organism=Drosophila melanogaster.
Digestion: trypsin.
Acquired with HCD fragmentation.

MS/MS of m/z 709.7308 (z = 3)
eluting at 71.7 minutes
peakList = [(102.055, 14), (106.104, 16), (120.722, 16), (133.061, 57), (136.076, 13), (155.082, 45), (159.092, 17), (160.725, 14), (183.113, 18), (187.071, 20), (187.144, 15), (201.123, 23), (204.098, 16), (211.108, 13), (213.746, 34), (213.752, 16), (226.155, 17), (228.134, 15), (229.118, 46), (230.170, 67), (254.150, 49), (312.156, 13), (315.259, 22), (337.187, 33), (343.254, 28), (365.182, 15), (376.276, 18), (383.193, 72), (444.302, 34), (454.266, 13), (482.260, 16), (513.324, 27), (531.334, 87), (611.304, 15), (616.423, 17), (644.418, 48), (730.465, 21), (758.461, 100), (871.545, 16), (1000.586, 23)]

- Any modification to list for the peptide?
  Yes. The peptide carries the following: a TMT 6/10/11-plex tag on the N-terminus.

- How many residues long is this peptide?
  The peptide has 18 residues.

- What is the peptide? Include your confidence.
  [+229.1629]-ITSINIEPGVEVEVTIAN (prob. 99%)

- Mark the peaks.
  {"102.055": "immonium E", "133.061": "y1+", "155.082": "internal PG", "183.113": "internal SI-H2O", "187.071": "y2-NH3+", "201.123": "internal SI", "204.098": "y2+", "211.108": "internal VE-H2O", "228.134": "internal IN", "229.118": "internal VE", "230.170": "cleaved tag", "254.150": "internal PGV", "315.259": "a1+", "343.254": "b1+", "383.193": "internal EPGV", "444.302": "b2+", "482.260": "internal PGVEV", "513.324": "b3-H2O+", "531.334": "b3+", "611.304": "internal PGVEVE", "616.423": "a4+", "644.418": "b4+", "730.465": "a5+", "758.461": "b5+", "871.545": "b6+", "1000.586": "b7+"}

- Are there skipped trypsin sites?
  Zero.

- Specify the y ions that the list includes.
  y1 and y2.

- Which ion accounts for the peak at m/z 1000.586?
  The peak at m/z 1000.586 is b7+: the first 7 residues (ITSINIE), charge 1+.

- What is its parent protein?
  Small ribosomal subunit protein uS10 (RpS20, P55828), residues 103 to 120.